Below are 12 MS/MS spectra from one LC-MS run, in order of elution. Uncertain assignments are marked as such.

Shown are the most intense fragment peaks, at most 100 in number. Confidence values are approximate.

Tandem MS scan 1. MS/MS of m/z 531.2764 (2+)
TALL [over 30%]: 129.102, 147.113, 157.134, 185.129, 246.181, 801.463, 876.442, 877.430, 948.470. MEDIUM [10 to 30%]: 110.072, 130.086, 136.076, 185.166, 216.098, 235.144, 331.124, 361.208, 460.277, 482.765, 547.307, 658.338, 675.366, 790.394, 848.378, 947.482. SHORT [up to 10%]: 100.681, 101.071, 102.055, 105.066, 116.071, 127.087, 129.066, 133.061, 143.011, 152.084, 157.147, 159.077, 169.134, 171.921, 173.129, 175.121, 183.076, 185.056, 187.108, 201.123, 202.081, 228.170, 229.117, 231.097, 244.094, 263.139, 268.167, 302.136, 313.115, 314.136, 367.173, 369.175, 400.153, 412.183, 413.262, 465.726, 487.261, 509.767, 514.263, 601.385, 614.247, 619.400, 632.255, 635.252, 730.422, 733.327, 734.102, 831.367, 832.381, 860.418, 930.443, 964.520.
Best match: IASN[+0.9840]QSVDVK
Certainty: almost certain
Ion assignments: 157.134 (a2); 185.129 (b2); 877.430 (y8); 246.181 (y2); 948.470 (y9); 129.102 (y1-H2O); 147.113 (y1); 547.307 (y5); 130.086 (y1-NH3); 675.366 (y6); 790.394 (y7); 361.208 (y3); 658.338 (y6-NH3); 331.124 (int. SN[+0.9840]Q); 216.098 (int. QS); 460.277 (y4); 159.077 (int. AS); 244.094 (int. N[+0.9840]Q); 101.071 (imm(Q)); 369.175 (b4-H2O); 228.170 (y2-H2O); 313.115 (int. SN[+0.9840]Q-H2O); 302.136 (int. SVD); 465.726 (y9-H2O^2); 187.108 (int. SV)

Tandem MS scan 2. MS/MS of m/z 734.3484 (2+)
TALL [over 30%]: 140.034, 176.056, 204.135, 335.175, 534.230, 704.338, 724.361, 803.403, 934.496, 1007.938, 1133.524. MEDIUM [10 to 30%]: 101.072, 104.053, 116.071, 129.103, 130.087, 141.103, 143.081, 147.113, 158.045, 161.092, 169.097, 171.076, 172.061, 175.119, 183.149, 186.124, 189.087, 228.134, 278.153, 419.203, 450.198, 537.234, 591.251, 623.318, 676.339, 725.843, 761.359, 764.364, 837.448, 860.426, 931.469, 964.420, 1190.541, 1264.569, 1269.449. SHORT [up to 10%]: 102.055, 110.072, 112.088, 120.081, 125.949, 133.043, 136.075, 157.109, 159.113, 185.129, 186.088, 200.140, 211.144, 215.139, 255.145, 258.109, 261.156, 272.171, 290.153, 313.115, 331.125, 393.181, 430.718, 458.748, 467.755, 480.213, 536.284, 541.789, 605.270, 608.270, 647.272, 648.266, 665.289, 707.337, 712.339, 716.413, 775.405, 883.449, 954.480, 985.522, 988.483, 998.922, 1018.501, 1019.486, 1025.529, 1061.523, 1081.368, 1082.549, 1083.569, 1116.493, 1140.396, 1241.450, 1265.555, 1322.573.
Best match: RFDDAVVQSDM[+57.0215]K
Certainty: about even
Close rivals: RFDDAVVQSDMK[+57.0215] (less likely)
Ion assignments, assuming the first: 335.175 (y2); 1133.524 (b10); 704.338 (b6); 534.230 (b4); 803.403 (b7); 129.103 (y1-H2O); 931.469 (b8); 537.234 (y4); 147.113 (y1); 130.087 (y1-NH3); 725.843 (precursor-NH3^2); 104.053 (imm(M)); 101.072 (imm(Q)); 419.203 (b3); 450.198 (y3); 764.364 (y6); 676.339 (a6); 605.270 (b5); 1116.493 (b10-NH3); 775.405 (a7); 648.266 (y5-NH3); 331.125 (int. QSD); 665.289 (y5); 120.081 (imm(F)); 112.088 (imm(R-NH3)); 313.115 (int. QSD-H2O); 1018.501 (b9)

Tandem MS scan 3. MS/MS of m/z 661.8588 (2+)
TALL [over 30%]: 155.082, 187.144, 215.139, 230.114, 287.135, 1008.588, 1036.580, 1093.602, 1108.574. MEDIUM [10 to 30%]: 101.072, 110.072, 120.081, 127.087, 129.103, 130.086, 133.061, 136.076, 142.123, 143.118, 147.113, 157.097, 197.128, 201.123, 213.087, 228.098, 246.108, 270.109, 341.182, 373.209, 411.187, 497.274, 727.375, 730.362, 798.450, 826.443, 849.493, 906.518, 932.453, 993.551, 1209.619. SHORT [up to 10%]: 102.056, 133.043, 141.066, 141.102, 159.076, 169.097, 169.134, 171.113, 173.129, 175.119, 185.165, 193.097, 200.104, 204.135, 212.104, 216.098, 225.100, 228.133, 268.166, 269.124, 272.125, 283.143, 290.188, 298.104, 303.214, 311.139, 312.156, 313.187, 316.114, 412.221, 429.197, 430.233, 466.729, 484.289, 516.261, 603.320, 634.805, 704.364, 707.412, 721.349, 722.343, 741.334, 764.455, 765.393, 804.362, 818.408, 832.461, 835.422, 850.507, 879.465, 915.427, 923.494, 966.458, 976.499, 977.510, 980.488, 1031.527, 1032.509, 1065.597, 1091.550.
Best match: ITDSGPRVPIGPN
Certainty: almost certain
Ion assignments: 230.114 (y2); 287.135 (y3); 155.082 (int. GP); 1093.602 (b11); 1036.580 (b10); 187.144 (a2); 1008.588 (a10); 1108.574 (y11); 215.139 (b2); 127.087 (int. GP-CO); 497.274 (y5); 849.493 (y8); 798.450 (a8); 826.443 (b8); 993.551 (y10); 143.118 (int. IG-CO); 727.375 (b7); 906.518 (y9); 1209.619 (y12); 133.061 (y1); 270.109 (y3-NH3); 213.087 (y2-NH3); 197.128 (b2-H2O); 1091.550 (y11-NH3); 923.494 (b9); 832.461 (y8-NH3); 268.166 (int. PIG); 269.124 (y3-H2O); 312.156 (b3-H2O); 171.113 (int. IG); 212.104 (y2-H2O)

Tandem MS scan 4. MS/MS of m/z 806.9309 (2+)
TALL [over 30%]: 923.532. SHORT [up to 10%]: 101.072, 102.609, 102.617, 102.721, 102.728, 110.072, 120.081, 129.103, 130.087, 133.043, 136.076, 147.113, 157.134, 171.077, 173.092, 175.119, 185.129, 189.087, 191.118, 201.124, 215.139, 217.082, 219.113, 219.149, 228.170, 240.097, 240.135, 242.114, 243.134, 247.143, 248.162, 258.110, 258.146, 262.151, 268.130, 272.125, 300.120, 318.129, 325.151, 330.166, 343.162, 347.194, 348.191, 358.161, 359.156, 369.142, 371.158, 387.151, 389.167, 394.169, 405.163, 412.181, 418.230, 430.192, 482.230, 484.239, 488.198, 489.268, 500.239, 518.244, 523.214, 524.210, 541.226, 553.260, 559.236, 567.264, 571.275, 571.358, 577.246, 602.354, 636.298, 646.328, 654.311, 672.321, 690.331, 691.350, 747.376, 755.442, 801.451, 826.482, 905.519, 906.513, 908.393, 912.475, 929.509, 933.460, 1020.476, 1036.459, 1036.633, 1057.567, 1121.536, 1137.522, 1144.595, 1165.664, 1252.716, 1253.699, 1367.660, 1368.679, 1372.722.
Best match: ATSTSEIPAPSPIVSR
Certainty: almost certain
Ion assignments: 923.532 (y9); 755.442 (y7); 559.236 (b6-H2O); 577.246 (b6); 343.162 (b4-H2O); 175.119 (y1); 243.134 (int. EI); 672.321 (b7-H2O); 215.139 (int. EI-CO); 330.166 (int. SEI); 173.092 (b2); 826.482 (y8); 1165.664 (y11); 171.077 (int. TS-H2O); 217.082 (int. SE); 262.151 (y2); 405.163 (int. STSE); 571.358 (y5); 242.114 (b3-H2O); 189.087 (int. TS); 906.513 (y9-NH3); 430.192 (b5-H2O); 690.331 (b7); 318.129 (int. TSE); 905.519 (y9-H2O); 300.120 (int. TSE-H2O)

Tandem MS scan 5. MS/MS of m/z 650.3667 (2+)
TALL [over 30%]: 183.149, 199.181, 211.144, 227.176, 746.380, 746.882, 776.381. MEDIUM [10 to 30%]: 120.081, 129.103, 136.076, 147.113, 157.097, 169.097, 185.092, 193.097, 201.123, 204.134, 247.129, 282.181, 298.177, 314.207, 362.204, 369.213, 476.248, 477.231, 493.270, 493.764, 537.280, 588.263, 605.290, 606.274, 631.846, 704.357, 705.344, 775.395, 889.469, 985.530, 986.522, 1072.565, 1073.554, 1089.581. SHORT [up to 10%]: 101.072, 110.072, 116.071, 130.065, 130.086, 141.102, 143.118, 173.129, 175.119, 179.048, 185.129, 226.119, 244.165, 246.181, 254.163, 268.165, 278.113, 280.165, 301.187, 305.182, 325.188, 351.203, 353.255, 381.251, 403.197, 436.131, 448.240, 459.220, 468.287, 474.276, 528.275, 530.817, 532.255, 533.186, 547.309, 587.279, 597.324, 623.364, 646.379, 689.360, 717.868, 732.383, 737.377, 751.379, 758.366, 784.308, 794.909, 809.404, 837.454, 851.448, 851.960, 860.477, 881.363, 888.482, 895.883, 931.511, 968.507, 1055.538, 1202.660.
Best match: PLGTADVVVSDVK
Certainty: highly likely
Ion assignments: 183.149 (a2); 211.144 (b2); 129.103 (y1-H2O); 369.213 (b4); 1089.581 (y11); 147.113 (y1); 130.086 (y1-NH3); 268.165 (b3); 246.181 (y2); 448.240 (y4); 1202.660 (y12); 351.203 (b4-H2O); 931.511 (y9); 547.309 (y5); 860.477 (y8); 646.379 (y6)

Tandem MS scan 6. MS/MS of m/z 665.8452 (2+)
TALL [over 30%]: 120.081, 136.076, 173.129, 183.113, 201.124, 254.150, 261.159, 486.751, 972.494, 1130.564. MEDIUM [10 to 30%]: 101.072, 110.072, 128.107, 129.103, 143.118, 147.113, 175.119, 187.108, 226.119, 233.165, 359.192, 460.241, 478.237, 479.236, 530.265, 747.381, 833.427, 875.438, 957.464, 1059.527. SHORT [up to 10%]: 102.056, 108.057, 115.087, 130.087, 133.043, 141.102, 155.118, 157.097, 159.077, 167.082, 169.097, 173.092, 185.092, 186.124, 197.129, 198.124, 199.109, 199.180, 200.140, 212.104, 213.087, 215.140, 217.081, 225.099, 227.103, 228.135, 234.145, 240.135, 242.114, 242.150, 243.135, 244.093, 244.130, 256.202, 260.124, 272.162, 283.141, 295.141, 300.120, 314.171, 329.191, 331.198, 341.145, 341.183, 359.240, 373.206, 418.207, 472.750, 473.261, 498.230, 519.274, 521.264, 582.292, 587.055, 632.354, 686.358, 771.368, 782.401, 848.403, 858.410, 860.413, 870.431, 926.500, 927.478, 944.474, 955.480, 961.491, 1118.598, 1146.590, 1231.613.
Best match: VTASPQS[+27.9949]LC[+57.0215]ALR
Certainty: highly likely
Ion assignments: 972.494 (y8); 486.751 (y8^2); 183.113 (b2-H2O); 201.124 (b2); 254.150 (b3-H2O); 1130.564 (y10); 173.129 (a2); 1059.527 (y9); 747.381 (y6); 175.119 (y1); 875.438 (y7); 226.119 (int. PQ); 101.072 (imm(Q)); 530.265 (y9^2); 478.237 (y8-NH3^2); 359.192 (b4); 159.077 (int. AS); 260.124 (int. TAS); 519.274 (y4); 173.092 (int. TA); 157.097 (int. SP-CO); 185.092 (int. SP); 341.183 (b4-H2O); 632.354 (y5); 521.264 (y9-H2O^2); 242.114 (int. TAS-H2O); 1231.613 (y11); 359.240 (y3); 133.043 (imm(C(cam))); 272.162 (b3); 331.198 (a4); 167.082 (int. SP-H2O); 341.145 (int. PQS[+27.9949]); 244.093 (int. QS[+27.9949]); 198.124 (int. PQ-CO); 858.410 (y7-NH3)

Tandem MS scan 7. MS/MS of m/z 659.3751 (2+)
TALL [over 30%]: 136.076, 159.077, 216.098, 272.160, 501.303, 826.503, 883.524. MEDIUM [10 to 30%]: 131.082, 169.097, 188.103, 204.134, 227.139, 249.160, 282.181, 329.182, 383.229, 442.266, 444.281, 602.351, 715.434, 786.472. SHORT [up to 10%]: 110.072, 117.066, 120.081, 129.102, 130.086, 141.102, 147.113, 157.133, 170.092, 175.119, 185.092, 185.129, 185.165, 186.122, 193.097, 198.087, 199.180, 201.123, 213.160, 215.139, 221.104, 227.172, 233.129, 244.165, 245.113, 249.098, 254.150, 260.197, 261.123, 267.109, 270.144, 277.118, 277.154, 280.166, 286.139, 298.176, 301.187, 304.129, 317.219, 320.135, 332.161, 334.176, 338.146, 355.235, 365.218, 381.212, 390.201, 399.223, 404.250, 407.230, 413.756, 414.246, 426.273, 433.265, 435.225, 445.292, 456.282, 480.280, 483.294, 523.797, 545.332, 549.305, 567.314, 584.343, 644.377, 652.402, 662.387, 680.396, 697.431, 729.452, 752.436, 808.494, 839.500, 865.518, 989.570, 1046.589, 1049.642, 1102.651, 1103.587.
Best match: no reliable match

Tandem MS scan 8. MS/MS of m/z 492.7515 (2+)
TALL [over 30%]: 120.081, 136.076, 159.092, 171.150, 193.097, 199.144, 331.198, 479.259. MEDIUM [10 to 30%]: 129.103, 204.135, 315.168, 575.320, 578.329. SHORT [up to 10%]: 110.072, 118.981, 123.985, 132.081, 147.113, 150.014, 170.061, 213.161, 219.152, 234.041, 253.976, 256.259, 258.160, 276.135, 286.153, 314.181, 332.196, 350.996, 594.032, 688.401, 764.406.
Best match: GYWVFQGK
Certainty: almost certain
Ion assignments: 159.092 (imm(W)); 136.076 (imm(Y)); 193.097 (a2); 479.259 (y4); 120.081 (imm(F)); 129.103 (y1-H2O); 204.135 (y2); 578.329 (y5); 315.168 (y3-NH3); 258.160 (int. WV-CO); 276.135 (int. FQ); 332.196 (y3); 764.406 (y6); 147.113 (y1); 286.153 (int. WV); 314.181 (y3-H2O)

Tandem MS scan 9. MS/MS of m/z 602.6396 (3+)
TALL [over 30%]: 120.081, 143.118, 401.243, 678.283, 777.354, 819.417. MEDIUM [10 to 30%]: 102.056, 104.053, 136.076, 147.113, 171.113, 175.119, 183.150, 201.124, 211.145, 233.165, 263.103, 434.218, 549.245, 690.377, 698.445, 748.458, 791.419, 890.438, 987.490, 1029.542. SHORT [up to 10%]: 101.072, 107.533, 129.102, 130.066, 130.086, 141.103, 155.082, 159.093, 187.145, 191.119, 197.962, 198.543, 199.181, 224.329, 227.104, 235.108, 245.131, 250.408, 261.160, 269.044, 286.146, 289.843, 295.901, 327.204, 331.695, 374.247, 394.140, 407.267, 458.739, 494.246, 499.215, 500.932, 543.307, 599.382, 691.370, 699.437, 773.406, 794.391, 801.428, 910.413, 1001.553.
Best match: LKS[+27.9949]WFEPLVEDMQR
Certainty: about even
Close rivals: [+27.9949]-LKSWFEPLVEDMQR (about even)
Ion assignments, assuming the first: 120.081 (imm(F)); 777.354 (y6); 819.417 (b6); 678.283 (y5); 183.150 (int. PL-CO); 987.490 (y8); 549.245 (y4); 434.218 (y3); 211.145 (int. PL); 175.119 (y1); 102.056 (imm(E)); 104.053 (imm(M)); 1029.542 (b8); 890.438 (y7); 494.246 (y8^2); 227.104 (int. EP); 101.072 (imm(Q)); 159.093 (imm(W)); 286.146 (y2-NH3); 458.739 (b7^2)

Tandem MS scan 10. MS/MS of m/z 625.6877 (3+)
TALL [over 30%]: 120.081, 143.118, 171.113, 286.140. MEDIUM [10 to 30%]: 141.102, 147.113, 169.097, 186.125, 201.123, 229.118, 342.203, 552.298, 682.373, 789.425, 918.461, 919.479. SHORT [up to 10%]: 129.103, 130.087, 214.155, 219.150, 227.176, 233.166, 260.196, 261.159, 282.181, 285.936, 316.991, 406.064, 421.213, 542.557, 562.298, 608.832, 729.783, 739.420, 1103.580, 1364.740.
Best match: GLDLLFLK[+57.0215]EGGLC[+57.0215]AALK
Certainty: more likely than not
Ion assignments: 143.118 (a2); 286.140 (b3); 171.113 (b2); 120.081 (imm(F)); 147.113 (y1); 229.118 (int. LD); 918.461 (y9); 789.425 (y8); 201.123 (int. LD-CO); 682.373 (y12^2); 342.203 (int. LDL); 552.298 (y10^2); 129.103 (y1-H2O); 1103.580 (y10); 233.166 (int. LF-CO); 260.196 (y2); 227.176 (int. LL); 130.087 (y1-NH3); 608.832 (y11^2); 261.159 (int. LF); 562.298 (y5)

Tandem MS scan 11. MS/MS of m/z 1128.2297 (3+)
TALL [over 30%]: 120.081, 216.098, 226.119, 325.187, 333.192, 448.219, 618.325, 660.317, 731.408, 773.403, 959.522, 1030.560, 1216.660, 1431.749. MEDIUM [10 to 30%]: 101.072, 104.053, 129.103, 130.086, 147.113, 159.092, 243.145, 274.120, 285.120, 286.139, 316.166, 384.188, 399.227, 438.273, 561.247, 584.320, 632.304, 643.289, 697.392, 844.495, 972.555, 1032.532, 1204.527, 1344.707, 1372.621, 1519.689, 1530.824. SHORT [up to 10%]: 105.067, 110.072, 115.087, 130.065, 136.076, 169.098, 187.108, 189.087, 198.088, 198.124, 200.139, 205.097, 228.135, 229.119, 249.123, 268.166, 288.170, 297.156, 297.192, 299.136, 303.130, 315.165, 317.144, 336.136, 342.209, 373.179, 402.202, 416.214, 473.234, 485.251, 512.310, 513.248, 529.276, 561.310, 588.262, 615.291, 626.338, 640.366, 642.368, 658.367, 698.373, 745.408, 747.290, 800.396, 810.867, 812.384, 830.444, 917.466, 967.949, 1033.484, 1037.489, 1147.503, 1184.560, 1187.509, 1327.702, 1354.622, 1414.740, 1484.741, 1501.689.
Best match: FGMPQVLGSDNGP[+15.9949]AFTSQVSQSVADLLGIDWK via the M+2 peak
Certainty: almost certain
Ion assignments: 618.325 (y5); 448.219 (y3); 333.192 (y2); 1030.560 (y9); 773.403 (b7); 1431.749 (y13); 660.317 (b6); 226.119 (int. PQ); 1216.660 (y11); 120.081 (imm(F)); 325.187 (int. PQV); 731.408 (y6); 959.522 (y8); 216.098 (y3-NH3^2); 159.092 (imm(W)); 147.113 (y1); 844.495 (y7); 101.072 (imm(Q)); 286.139 (int. VAD); 129.103 (y1-H2O); 561.247 (b5); 130.086 (y1-NH3); 399.227 (int. VADL); 104.053 (imm(M)); 285.120 (int. NGP[+15.9949]); 438.273 (int. PQVL); 316.166 (y2-NH3); 1344.707 (y12); 1530.824 (y14); 643.289 (b6-NH3); 745.408 (a7); 1327.702 (y12-NH3); 317.144 (int. TSQ); 315.165 (int. SQV); 249.123 (int. FT); 187.108 (int. VS); 228.135 (int. QV); 189.087 (int. TS); 297.156 (int. SQV-H2O); 303.130 (int. SQS); 299.136 (int. TSQ-H2O); 402.202 (int. SQVS); 416.214 (int. TSQV); 169.098 (int. VS-H2O); 200.139 (int. QV-CO); 205.097 (b2); 336.136 (b3); 229.119 (int. DL); 198.124 (int. PQ-CO)

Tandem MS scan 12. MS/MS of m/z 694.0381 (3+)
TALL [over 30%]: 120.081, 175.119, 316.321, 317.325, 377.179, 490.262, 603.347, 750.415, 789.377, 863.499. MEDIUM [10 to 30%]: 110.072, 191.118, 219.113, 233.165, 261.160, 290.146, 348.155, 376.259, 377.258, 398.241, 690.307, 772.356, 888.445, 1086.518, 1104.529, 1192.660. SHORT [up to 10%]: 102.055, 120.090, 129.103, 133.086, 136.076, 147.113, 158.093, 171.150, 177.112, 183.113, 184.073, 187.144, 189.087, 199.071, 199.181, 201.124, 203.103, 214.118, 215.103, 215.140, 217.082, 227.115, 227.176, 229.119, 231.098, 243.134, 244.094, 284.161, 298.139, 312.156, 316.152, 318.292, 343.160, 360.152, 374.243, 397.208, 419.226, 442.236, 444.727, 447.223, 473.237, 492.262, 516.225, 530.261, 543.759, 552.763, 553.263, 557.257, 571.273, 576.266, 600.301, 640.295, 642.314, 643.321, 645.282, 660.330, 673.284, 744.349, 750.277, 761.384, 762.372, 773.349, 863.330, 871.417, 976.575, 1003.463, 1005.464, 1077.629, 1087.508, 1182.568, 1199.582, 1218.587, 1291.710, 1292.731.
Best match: FAEVENVVDTILFLLSN[+0.9840]R
Certainty: almost certain
Ion assignments: 750.415 (y6); 120.081 (imm(F)); 863.499 (y7); 490.262 (y4); 603.347 (y5); 377.179 (y3); 175.119 (y1); 789.377 (b7); 219.113 (b2); 348.155 (b3); 261.160 (int. LF); 191.118 (a2); 233.165 (int. LF-CO); 1192.660 (y10); 690.307 (b6); 772.356 (b7-NH3); 1104.529 (b10); 290.146 (y2); 1086.518 (b10-H2O); 888.445 (b8); 447.223 (b4); 298.139 (int. VDT-H2O); 215.140 (int. TI); 1077.629 (y9); 360.152 (y3-NH3); 576.266 (b5); 199.071 (int. DT-H2O); 673.284 (b6-NH3); 1003.463 (b9); 976.575 (y8); 229.119 (int. EV); 187.144 (int. TI-CO); 343.160 (int. VEN); 227.176 (int. IL); 199.181 (int. IL-CO); 244.094 (int. EN); 1199.582 (b11-H2O); 201.124 (int. LS); 871.417 (b8-NH3); 102.055 (imm(E)); 215.103 (int. VD); 316.152 (int. VDT); 374.243 (int. ILF); 217.082 (int. DT); 419.226 (a4); 189.087 (int. DT-CO); 761.384 (a7); 183.113 (int. LS-H2O); 214.118 (int. NV); 473.237 (y4-NH3); 158.093 (y1-NH3)

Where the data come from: Organisms in this study: Homo sapiens and Mus musculus. The study profiles the proteome of exosomes and exomeres from cancer cell lines, tissue explants, plasma and other bodily fluids to find pan-exosome markers and cancer-specific exosomal protein biomarkers. Exosomes from conditioned media were isolated by sequential centrifugation and 100,000 xg ultracentrifugation; proteins were reduced, alkylated, and digested with LysC/trypsin, desalted on C18, and analysed by nano-LC-MS/MS on Q Exactive instruments. Sample conditions: strain: AsPC-1 (pancreatic cancer cell line); material: exosomes from cell culture supernatant; extract: sequential ultracentrifugation, tryptic digest. Proteolysis was carried out with trypsin. MS/MS fragmentation: HCD.